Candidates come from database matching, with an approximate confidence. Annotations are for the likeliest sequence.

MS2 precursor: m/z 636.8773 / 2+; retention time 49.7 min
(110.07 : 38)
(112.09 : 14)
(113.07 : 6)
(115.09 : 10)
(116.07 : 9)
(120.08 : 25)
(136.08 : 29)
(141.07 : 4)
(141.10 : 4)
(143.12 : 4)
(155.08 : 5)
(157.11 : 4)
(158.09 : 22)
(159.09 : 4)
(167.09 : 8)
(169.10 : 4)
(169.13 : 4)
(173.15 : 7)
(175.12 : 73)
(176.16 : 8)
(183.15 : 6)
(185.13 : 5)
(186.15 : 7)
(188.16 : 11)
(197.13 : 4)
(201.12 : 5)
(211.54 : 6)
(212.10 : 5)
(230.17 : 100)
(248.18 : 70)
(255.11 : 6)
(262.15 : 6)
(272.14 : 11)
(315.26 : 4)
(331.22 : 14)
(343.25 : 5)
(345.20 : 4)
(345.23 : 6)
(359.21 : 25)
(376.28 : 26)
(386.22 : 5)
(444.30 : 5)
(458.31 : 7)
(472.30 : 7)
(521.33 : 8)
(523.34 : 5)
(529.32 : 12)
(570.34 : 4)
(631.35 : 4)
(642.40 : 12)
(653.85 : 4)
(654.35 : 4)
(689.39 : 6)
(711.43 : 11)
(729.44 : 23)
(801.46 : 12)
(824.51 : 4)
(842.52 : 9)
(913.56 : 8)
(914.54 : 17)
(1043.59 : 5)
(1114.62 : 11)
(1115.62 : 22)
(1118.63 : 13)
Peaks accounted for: {"175.12": "y1", "631.35": "y6", "801.46": "y8", "914.54": "y9", "359.21": "b1", "472.30": "b2", "529.32": "b3", "642.40": "b4", "729.44": "b5", "842.52": "b6", "913.56": "b7", "157.11": "y1-18", "158.09": "y1-17", "272.14": "y2-17", "711.43": "b5-18", "824.51": "b6-18", "331.22": "a1", "444.30": "a2", "112.09": "imm. R-17", "230.17": "tag ion"}
Proposed peptides:
1) [+229.1629]-ELGLSLAANR (prob. 99%)
Mods: a TMT 6/10/11-plex tag on the N-terminus; Theoretical neutral mass: 1271.7400 Da; Mass error: +0.0 ppm; Explained intensity: 47%; Bonds covered: 8 of 9; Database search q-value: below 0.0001; Precursor neutral mass: 1271.740 Da

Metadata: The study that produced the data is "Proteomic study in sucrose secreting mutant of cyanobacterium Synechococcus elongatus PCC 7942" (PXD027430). The sample material stems from Synechococcus elongatus PCC 7942 = FACHB-805. Sample details: strain: PCC 7942. Protein digestion was performed with trypsin. What were the spectra measured on? Q Exactive HF.